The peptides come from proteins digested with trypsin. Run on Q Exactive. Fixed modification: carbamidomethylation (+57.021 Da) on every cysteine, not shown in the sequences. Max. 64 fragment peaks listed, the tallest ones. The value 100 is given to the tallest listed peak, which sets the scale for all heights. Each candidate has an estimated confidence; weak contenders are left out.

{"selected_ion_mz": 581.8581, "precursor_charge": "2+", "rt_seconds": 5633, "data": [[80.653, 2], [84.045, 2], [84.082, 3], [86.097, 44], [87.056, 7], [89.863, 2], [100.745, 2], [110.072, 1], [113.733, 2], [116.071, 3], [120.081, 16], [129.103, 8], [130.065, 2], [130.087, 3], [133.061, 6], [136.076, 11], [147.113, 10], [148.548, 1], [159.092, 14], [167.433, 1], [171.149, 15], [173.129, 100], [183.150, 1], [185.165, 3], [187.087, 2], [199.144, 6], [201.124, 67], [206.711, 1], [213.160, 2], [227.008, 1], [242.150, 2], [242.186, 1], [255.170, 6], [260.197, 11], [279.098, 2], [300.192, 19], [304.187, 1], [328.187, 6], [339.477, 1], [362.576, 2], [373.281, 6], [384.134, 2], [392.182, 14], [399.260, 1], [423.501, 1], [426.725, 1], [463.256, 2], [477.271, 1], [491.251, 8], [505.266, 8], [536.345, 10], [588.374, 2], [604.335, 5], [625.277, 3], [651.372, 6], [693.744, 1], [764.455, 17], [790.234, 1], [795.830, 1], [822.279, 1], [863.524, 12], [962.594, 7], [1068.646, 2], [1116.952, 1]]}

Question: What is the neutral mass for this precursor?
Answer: Neutral mass = 2 × (m/z − 1.00728) = 1161.702 Da.

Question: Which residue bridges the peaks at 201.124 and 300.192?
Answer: With a residue mass of 99.068, valine (V) matches the gap of 99.068.

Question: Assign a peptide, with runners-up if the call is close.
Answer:
  SLVVLDYIIK [almost certain, 99%]

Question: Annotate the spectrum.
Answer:
  147.113 y(1)+
  260.197 y(2)+
  373.281 y(3)+
  536.345 y(4)+
  651.372 y(5)+
  764.455 y(6)+
  863.524 y(7)+
  962.594 y(8)+
  201.124 b(2)+
  300.192 b(3)+
  399.260 b(4)+
  129.103 y(1)-H2O+
  130.087 y(1)-NH3+
  242.186 y(2)-H2O+
  173.129 a(2)+
  171.149 internal VV-CO
  185.165 internal LV-CO
  199.144 internal VV
  213.160 internal LV
  279.098 internal DY
  328.187 internal VLD
  392.182 internal LDY
  491.251 internal VLDY
  505.266 internal LDYI
  84.082 immonium K-NH3
  86.097 immonium L/I
  136.076 immonium Y

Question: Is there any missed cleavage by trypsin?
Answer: No.

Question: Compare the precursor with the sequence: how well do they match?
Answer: Calc. m/z 581.8577, error +0.6 ppm.

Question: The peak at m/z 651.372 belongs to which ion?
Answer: m/z 651.372 is y(5)+: the last 5 residues (DYIIK), charge 1+.

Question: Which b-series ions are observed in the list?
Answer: b2, b3 and b4.